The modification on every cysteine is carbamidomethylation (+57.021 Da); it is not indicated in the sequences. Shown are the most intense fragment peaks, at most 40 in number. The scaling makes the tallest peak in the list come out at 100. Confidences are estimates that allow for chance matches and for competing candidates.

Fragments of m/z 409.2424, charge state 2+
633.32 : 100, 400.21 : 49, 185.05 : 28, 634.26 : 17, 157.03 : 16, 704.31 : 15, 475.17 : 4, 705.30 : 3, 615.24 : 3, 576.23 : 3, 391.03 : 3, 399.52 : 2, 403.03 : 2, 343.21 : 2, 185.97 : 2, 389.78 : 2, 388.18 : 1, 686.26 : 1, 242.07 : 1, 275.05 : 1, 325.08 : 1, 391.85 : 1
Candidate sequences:
1) LAGTSLGAK | 99%
Calculated monoisotopic mass: 816.4705 Da | Error: -0.3 ppm | Share of listed intensity explained: 95%
Ion assignments: 475.17 (y5); 576.23 (y6); 633.32 (y7); 704.31 (y8); 185.05 (b2); 242.07 (b3); 343.21 (b4); 615.24 (y7-H2O); 686.26 (y8-H2O); 325.08 (b4-H2O); 157.03 (a2); 400.21 (prec-H2O++); 634.26 (y7 M+1); 705.30 (y8 M+1)

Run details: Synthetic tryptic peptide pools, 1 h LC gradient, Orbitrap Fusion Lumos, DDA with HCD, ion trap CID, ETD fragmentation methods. Sample conditions: run type: standard; material: synthetic tryptic peptide pool. Fragmentation was carried out by CID. Fragment m/z values are accurate only to about 0.5. Sample: chemically synthesised peptides.